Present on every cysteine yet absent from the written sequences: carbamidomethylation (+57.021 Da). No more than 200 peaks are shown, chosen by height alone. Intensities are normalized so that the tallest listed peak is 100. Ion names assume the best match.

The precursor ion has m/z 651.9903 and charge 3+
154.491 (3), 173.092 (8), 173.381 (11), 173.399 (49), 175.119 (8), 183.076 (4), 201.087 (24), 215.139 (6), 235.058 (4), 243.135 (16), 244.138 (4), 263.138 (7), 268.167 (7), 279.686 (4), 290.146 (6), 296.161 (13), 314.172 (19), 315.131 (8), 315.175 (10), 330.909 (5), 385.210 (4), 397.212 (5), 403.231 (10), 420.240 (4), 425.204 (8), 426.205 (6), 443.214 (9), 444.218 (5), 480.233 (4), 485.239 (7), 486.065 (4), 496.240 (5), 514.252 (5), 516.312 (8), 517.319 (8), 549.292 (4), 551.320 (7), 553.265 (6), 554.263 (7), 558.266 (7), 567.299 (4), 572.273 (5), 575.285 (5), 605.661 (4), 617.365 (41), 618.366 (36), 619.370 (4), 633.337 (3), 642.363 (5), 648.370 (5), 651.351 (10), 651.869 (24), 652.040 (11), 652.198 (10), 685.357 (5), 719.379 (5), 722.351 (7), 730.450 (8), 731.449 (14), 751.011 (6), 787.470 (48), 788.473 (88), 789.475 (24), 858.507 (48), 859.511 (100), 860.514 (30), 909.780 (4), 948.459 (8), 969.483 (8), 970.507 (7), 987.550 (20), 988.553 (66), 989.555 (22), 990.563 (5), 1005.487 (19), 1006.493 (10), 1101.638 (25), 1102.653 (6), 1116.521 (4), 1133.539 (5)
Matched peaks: 315.131: b(3), 420.240: y(4), 549.292: y(5), 558.266: b(5)-NH3, 575.285: b(5), 648.370: y(6), 722.351: b(6), 948.459: y(10), 1005.487: y(11), 1006.493: y(11) isotope, 1116.521: y(12)-NH3, 1133.539: y(12)
Peptide matches:
1) DAQIFFVQGGGDAVETATK: 0.90
Mods: none
Monoisotopic mass: 1952.9480 Da
Precursor error: +0.6 ppm
Share of listed intensity explained: 8%
From protein: L-lysine--8-amino-7-oxononanoate transaminase (bioK2, A0A0D8FS89)
Position in protein: 96-114
Stretches of unproven order: D1-Q3, I4-F5, G10-A13, T16-K19
Looks chimeric with: EALEAGITLLDR/2 at m/z 650.86, with 175.119: y(1), 201.087: b(2), 290.146: y(2), 314.172: b(3), 403.231: y(3), 443.214: b(4), 514.252: b(5), 516.312: y(4), 617.365: y(5), 730.450: y(6), 787.470: y(7), 858.507: y(8), 987.550: y(9)

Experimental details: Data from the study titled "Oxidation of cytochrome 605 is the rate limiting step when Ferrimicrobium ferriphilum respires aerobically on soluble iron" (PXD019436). Sample from Ferrimicrobium acidiphilum DSM 19497. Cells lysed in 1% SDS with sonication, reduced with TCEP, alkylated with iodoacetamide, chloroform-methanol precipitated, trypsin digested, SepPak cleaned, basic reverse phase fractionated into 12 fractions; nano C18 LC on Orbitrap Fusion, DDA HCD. Sample details: run type: fraction series; strain: DSM 19497; material: cells; fraction: basic reverse phase fraction 08. For digestion, trypsin was used. Acquisition details: instrument Orbitrap Fusion, fragmentation HCD.